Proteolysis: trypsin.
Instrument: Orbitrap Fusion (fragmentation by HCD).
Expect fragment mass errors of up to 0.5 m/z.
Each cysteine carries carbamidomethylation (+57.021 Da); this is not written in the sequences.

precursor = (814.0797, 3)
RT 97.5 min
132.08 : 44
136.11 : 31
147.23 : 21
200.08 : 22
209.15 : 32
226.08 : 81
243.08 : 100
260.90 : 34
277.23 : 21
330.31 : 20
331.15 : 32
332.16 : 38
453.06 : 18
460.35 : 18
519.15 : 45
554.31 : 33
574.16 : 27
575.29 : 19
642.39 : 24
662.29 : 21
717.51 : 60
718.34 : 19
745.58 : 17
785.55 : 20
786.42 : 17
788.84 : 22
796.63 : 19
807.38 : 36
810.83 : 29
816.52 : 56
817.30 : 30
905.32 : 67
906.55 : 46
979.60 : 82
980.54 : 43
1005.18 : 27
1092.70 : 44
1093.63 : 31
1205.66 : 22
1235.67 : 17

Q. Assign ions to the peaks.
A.
136.11,imm(Y)
147.23,y(1)
226.08,b(2)-NH3
243.08,b(2)
331.15,y(3)
460.35,y(4)
554.31,b(10) 2+
574.16,b(5)
717.51,y(6)
718.34,y(6) 13C
816.52,y(7)
905.32,b(8)
979.60,y(8)
980.54,y(8) 13C
1092.70,y(9)
1093.63,y(9) 13C
1205.66,y(10)
1235.67,b(11)

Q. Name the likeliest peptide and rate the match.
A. NQPYAPYAMAQLIYVQEEAIK
Match confidence: almost certain, 99%
Not ruled out: none in contention

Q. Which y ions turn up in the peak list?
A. y1, y3, y4, y6, y7, y8, y9 and y10.

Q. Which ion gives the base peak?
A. Peak m/z 243.08 -> b(2): the first 2 residues (NQ), charge 1+.